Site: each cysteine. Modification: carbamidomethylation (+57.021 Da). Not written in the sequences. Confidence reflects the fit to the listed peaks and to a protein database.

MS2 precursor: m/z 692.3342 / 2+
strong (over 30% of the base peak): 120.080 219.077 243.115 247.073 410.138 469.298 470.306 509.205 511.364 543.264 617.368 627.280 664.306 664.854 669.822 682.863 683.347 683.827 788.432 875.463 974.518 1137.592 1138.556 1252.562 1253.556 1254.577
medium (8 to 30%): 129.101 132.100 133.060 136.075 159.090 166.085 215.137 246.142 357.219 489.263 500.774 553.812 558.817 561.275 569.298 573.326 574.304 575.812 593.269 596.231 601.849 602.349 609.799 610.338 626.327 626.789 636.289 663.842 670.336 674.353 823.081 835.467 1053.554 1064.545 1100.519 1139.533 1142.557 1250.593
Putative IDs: {"DMYVSWLDKNL": 0.99}
Theoretical neutral mass: 1382.6540 Da
Share of listed intensity explained: 34%
Cleavages seen: 8 of 10
Residues whose order the peaks leave open: D1-M2, D8-K9
Annotated peaks:
m/z 132.100: y1
m/z 136.075: imm(Y)
m/z 159.090: imm(W)
m/z 219.077: a2
m/z 246.142: y2
m/z 247.073: b2
m/z 357.219: y3-NH3
m/z 410.138: b3
m/z 489.263: y4
m/z 509.205: b4
m/z 569.298: y9++
m/z 596.231: b5
m/z 602.349: y5
m/z 626.789: b10++
m/z 683.827: prec-NH3++
m/z 788.432: y6
m/z 875.463: y7
m/z 974.518: y8
m/z 1137.592: y9
m/z 1252.562: b10

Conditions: Sample conditions: run type: standard. The experiment used HCD for fragmentation. The sample consists of synthetic peptides.